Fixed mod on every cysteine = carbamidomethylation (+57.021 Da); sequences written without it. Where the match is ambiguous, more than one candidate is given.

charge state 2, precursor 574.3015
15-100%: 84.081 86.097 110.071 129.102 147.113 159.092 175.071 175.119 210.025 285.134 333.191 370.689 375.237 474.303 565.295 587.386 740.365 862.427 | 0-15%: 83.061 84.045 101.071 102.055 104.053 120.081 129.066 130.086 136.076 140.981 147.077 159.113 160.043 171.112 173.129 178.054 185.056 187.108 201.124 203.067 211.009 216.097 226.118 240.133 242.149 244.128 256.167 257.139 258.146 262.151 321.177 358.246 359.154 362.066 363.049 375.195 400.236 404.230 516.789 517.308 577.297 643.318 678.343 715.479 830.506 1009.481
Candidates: {"DSDDKIVLSR": "99%"}
Mass error: +0.3 ppm | Bond coverage: 9 of 9 | Precursor neutral mass: 1146.588 Da
Peak labels:
imm K-NH3	84.081
imm L/I	86.097
a2	175.071
y1	175.119
b2-H2O	185.056
b2	203.067
y2	262.151
y6²⁺	358.246
internal-DDK	359.154
y3	375.237
y4	474.303
y9²⁺	516.789
p-H2O²⁺	565.295
y5	587.386
y6	715.479
y7	830.506

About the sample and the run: Sample organism: Drosophila melanogaster. Sample conditions: material: whole larvae lysate; extract: anti-Myc immunoprecipitation. For digestion, trypsin was used. Instrument of acquisition: Q Exactive.